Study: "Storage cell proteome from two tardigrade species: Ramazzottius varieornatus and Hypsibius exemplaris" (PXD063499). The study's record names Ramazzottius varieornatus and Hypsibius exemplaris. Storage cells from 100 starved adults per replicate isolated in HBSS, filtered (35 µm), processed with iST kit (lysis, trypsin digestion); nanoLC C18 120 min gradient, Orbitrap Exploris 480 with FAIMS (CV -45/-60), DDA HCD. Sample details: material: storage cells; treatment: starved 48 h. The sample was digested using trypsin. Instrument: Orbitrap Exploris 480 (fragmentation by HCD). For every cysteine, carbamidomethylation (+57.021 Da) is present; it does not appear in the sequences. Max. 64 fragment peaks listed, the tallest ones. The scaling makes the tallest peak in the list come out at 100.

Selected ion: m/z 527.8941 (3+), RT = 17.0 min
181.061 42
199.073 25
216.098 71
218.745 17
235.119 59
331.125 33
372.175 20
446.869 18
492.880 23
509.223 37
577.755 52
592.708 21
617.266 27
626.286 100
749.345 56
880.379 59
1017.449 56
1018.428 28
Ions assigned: y12++ (626.286), b2+ (216.098), PH internal (235.119), y9+ (880.379), y10+ (1017.449), y8+ (749.345), y11++ (577.755), y10++ (509.223), b3+ (331.125), y12-H2O++ (617.266), b2-NH3+ (199.073)
Rank 1: SQDPHHMGSSGDAQK - probable
Mods: none | Monoisotopic mass: 1580.6638 Da | Mass error: -2.1 ppm | Share of listed intensity explained: 77% | Protein match: Uncharacterized protein (RvY_00942-1, A0A1D1UEJ7) | Residues: 130-144 | Species: Ramazzottius varieornatus | Measured neutral mass: 1580.660 Da | Termini: one end was not made by the enzyme